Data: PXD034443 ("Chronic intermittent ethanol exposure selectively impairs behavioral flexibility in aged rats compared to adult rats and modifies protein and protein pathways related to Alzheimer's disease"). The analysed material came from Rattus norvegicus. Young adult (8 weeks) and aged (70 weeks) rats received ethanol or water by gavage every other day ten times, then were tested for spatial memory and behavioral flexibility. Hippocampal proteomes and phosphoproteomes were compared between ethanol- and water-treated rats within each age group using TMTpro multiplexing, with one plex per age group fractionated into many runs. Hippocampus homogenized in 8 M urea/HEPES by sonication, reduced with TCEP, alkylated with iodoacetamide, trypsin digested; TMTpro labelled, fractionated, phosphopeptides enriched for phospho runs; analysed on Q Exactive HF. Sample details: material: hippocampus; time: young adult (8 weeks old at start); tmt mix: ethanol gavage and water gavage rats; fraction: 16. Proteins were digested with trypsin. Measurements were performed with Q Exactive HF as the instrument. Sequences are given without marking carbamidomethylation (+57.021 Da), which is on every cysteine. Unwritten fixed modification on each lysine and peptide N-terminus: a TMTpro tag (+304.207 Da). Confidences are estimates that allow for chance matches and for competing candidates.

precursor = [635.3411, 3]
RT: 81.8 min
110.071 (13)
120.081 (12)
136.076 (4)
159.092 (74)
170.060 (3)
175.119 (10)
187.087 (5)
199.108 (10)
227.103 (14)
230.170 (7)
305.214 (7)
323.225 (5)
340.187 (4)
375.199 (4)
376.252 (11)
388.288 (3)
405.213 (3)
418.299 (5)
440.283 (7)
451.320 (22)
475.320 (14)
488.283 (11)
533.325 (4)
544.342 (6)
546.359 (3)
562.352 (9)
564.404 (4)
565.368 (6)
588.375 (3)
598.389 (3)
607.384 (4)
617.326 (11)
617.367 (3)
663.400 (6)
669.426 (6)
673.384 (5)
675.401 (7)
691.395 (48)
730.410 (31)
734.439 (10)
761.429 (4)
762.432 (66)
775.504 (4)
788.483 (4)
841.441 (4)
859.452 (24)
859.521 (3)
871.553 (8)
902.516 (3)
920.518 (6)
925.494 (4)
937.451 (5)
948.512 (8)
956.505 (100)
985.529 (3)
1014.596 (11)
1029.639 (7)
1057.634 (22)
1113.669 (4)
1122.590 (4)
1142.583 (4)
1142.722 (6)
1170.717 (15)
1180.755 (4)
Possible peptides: {"AVSEAWPELELAER": 0.99}
Molecular formula: C79[13C]7H135N19[15N]2O27
Precursor mass error: +0.2 ppm
Intensity explained: 67%
Backbone bonds with an ion: 12 of 13
Species: Rattus norvegicus
Neutral mass: 1903.001 Da
Termini: one end was not made by the enzyme
Peak identities: y(8) = 956.505 | imm. W = 159.092 | b(5) = 762.432 | b(4) = 691.395 | y(6) = 730.410 | y(7) = 859.452 | internal PE = 227.103 | b(2) = 475.320 | y(4) = 488.283 | y(5) = 617.326 | b(1) = 376.252 | internal PE-CO = 199.108 | a(5) = 734.439 | y(1) = 175.119 | b(3) = 562.352 | b(6) = 948.512 | cleaved tag = 305.214 | a(6) = 920.518 | b(3)-H2O = 544.342 | a(4) = 663.400 | b(4)-H2O = 673.384 | internal PEL = 340.187 | y(7)-H2O = 841.441 | y(3) = 375.199 | y(9) = 1142.583